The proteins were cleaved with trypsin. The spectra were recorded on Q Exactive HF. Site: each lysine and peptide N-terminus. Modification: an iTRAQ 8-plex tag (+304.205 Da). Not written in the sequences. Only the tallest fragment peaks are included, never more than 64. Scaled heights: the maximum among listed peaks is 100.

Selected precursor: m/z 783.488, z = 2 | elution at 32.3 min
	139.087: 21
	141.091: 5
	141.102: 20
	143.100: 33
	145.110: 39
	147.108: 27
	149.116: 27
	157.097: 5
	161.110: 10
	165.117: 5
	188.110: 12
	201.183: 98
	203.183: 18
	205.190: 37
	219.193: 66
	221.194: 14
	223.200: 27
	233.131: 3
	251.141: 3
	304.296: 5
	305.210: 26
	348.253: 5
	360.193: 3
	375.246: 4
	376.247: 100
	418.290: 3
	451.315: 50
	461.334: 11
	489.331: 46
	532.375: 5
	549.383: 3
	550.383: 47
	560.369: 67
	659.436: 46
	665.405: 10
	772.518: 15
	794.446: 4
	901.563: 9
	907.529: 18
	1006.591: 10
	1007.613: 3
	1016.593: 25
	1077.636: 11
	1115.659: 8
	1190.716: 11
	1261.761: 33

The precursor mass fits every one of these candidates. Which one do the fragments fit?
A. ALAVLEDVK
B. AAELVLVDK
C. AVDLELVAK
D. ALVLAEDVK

Candidate A, ALAVLEDVK.

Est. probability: 0.99
Peak identities: 305.21 intact tag, 348.25 a1, 376.25 b1, 451.32 y1, 461.33 a2, 489.33 b2, 532.38 a3, 550.38 y2, 560.37 b3, 659.44 b4, 665.41 y3, 772.52 b5, 794.45 y4, 901.56 b6, 907.53 y5, 1006.59 y6, 1016.59 b7, 1077.64 y7, 1115.66 b8, 1190.72 y8